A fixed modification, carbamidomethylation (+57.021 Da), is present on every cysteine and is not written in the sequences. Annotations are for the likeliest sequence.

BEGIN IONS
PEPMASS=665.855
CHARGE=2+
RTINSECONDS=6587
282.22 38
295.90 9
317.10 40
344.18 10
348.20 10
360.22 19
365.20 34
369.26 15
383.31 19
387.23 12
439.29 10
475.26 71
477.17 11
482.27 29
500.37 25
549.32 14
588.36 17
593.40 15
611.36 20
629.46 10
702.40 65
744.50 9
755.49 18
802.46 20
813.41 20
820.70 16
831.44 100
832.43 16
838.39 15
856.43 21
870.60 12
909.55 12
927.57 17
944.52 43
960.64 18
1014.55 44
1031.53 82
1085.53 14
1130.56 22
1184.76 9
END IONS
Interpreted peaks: y3 = 360.22 | y4 = 475.26 | y5 = 588.36 | y6 = 702.40 | y7 = 831.44 | y8 = 944.52 | y9 = 1031.53 | y10 = 1130.56 | b4 = 387.23 | b5 = 500.37 | b6 = 629.46 | b8 = 856.43 | b10 = 1085.53 | y7-H2O = 813.41 | y8-NH3 = 927.57 | y9-NH3 = 1014.55 | b3-H2O = 282.22 | b4-H2O = 369.26 | b5-H2O = 482.27 | b6-H2O = 611.36 | y7+i = 832.43
Top candidate: VTVSLENLDNAR
P(correct): 0.99
Modifications: none; Calculated monoisotopic mass: 1329.6888 Da; Matched intensity: 70%; Backbone bonds with an ion: 9 of 11; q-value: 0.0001; Order not fixed by the main ion series: V1-T2, A11-R12

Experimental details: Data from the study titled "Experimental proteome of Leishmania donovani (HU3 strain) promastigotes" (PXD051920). The sample was sourced from Leishmania donovani. Sample conditions: strain: HU3; material: promastigote cells; time: mid-logarithmic growth phase; medium: RPMI with 10% fetal bovine serum and hemin. Protease for the digest: trypsin. These spectra were measured on LTQ Orbitrap Velos. Fragment m/z values are accurate only to about 0.5.